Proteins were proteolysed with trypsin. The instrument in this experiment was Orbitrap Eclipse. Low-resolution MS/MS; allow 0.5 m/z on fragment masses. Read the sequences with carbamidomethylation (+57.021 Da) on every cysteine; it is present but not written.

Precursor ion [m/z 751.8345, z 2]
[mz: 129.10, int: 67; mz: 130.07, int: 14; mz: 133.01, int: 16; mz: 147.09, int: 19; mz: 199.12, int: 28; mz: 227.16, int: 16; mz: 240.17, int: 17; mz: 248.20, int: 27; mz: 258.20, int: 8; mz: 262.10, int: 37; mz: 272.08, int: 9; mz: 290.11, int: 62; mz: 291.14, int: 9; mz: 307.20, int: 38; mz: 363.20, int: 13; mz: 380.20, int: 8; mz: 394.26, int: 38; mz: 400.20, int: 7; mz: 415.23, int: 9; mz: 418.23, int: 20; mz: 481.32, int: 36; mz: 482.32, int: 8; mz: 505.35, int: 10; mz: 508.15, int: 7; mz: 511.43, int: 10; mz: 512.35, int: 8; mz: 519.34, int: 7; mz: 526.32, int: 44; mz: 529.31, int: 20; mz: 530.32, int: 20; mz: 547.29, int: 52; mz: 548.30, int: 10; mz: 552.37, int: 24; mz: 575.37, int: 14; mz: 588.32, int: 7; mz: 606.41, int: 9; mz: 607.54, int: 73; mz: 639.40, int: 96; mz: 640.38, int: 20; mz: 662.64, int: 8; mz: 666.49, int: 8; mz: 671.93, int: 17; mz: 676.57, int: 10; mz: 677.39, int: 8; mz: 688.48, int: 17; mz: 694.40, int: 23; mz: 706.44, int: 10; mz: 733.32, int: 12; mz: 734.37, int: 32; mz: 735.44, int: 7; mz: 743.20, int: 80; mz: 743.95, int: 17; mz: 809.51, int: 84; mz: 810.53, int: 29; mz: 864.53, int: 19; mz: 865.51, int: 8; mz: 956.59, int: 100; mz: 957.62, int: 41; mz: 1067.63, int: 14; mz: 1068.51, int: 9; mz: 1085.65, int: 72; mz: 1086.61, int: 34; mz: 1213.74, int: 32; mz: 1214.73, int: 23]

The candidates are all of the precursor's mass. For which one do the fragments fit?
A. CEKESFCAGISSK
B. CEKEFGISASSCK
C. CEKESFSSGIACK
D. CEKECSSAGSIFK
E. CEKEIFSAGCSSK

B
Matched ions (b and y): 9 for A, 18 for B, 11 for C, 11 for D and 11 for E.

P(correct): 99%
Peak assignments: 133.01 = a1 | 147.09 = y1 | 262.10 = a2 | 272.08 = b2-H2O | 290.11 = b2 | 307.20 = y2 | 394.26 = y3 | 400.20 = b3-H2O | 418.23 = b3 | 481.32 = y4 | 482.32 = y4 M+1 | 519.34 = a4 | 529.31 = b4-H2O | 547.29 = b4 | 548.30 = b4 M+1 | 552.37 = y5 | 607.54 = y11 2+ | 639.40 = y6 | 640.38 = y6 M+1 | 666.49 = a5 | 671.93 = y12 2+ | 694.40 = b5 | 733.32 = b6-H2O | 734.37 = b6-NH3 | 743.20 = p-H2O 2+ | 809.51 = y8 | 810.53 = y8 M+1 | 864.53 = b7 | 865.51 = b7 M+1 | 956.59 = y9 | 957.62 = y9 M+1 | 1067.63 = y10-H2O | 1068.51 = y10-H2O M+1 | 1085.65 = y10 | 1086.61 = y10 M+1 | 1213.74 = y11 | 1214.73 = y11 M+1